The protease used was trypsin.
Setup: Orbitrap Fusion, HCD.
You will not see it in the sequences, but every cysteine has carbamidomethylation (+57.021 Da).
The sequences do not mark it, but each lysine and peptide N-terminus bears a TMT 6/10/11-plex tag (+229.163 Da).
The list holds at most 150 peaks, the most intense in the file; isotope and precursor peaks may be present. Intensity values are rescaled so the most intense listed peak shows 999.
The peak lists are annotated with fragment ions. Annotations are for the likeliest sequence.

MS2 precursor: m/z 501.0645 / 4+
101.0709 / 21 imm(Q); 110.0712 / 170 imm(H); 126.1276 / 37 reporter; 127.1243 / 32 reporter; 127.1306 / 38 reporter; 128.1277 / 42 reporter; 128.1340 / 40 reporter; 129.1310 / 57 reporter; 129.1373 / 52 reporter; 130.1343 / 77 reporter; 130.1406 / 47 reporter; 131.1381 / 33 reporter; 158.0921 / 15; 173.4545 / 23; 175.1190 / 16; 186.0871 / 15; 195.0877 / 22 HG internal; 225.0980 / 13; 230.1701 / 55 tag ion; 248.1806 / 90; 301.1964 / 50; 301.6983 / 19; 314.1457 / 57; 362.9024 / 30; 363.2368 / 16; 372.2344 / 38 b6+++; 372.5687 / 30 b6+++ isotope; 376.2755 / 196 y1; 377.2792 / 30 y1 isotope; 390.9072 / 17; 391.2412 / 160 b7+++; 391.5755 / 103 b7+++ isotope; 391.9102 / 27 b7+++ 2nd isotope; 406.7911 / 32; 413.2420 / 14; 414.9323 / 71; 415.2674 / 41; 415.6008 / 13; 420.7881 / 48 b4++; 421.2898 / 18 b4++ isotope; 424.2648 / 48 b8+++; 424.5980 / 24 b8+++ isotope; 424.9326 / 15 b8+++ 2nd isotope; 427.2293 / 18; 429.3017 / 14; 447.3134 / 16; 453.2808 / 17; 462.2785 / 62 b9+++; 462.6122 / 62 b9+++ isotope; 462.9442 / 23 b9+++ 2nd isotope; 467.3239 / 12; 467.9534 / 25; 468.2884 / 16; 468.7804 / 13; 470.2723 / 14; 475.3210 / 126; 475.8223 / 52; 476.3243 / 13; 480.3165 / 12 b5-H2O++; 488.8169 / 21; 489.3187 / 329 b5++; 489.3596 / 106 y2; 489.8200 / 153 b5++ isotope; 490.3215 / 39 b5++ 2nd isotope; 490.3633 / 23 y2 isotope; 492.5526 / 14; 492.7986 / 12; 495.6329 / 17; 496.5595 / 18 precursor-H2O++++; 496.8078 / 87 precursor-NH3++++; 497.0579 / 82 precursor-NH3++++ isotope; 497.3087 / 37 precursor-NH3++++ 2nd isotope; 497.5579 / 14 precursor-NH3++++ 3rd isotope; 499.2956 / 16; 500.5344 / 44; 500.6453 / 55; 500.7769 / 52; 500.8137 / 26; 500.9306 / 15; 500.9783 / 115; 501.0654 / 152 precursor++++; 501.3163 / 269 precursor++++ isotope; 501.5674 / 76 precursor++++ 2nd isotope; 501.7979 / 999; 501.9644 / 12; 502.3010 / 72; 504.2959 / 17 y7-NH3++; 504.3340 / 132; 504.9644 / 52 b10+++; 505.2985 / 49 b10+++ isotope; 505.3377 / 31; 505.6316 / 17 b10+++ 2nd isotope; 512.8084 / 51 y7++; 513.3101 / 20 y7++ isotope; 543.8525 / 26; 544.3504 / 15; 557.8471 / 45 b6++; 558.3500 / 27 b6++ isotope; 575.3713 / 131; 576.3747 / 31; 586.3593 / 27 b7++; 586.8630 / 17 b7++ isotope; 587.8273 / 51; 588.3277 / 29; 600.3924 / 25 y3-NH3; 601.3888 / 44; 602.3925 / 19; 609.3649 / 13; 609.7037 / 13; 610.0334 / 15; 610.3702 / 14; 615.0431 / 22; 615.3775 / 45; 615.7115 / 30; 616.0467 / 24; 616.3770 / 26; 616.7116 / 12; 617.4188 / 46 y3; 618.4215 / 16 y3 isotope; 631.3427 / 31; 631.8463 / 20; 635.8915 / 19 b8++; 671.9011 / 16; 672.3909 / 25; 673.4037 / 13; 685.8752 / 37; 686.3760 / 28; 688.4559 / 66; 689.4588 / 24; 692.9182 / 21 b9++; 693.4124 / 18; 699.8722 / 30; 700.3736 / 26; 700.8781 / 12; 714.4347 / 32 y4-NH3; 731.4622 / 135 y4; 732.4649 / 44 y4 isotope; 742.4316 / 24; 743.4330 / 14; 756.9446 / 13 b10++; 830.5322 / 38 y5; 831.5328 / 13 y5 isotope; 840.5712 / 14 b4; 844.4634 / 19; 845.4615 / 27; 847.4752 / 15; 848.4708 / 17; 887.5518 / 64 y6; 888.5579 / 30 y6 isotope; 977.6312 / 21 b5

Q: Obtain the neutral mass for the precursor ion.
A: Applying (m/z − 1.00728) × 4 yields 2000.229 Da.

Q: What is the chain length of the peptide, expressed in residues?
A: It has 12 residues.

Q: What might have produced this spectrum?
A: GKPVHHGVNQLK
Reliability: 0.99

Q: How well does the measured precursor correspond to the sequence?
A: The calculated m/z is 501.0636, so the error is +1.8 ppm.